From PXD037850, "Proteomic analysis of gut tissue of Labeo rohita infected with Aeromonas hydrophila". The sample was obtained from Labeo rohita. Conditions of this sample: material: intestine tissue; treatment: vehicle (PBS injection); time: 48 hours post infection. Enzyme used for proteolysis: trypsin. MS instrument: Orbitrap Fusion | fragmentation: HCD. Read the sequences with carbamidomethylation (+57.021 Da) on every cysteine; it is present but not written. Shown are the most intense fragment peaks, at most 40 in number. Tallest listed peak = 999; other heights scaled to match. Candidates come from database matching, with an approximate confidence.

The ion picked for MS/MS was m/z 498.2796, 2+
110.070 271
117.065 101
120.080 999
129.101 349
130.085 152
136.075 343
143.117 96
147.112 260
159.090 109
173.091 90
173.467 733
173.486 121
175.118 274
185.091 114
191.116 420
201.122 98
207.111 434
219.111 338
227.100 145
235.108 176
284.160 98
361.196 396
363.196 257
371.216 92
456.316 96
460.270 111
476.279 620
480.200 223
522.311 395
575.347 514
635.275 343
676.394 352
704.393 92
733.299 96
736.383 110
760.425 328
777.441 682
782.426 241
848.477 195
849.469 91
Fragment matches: y1 at 175.118, y3 at 363.196, y4 at 476.279, y5 at 575.347, y6 at 676.394, y7 at 777.441, y8 at 848.477, b2 at 219.111, a2 at 191.116, AT internal at 173.091, TV internal at 201.122, Imm-F at 120.080
Assignment: FATTVITSR (very strong, 99%)
Molecular formula: C44H74N12O14
Precursor error: -0.1 ppm
Explained intensity: 44%
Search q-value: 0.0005
Taxon: Labeo rohita
Neutral mass: 994.545 Da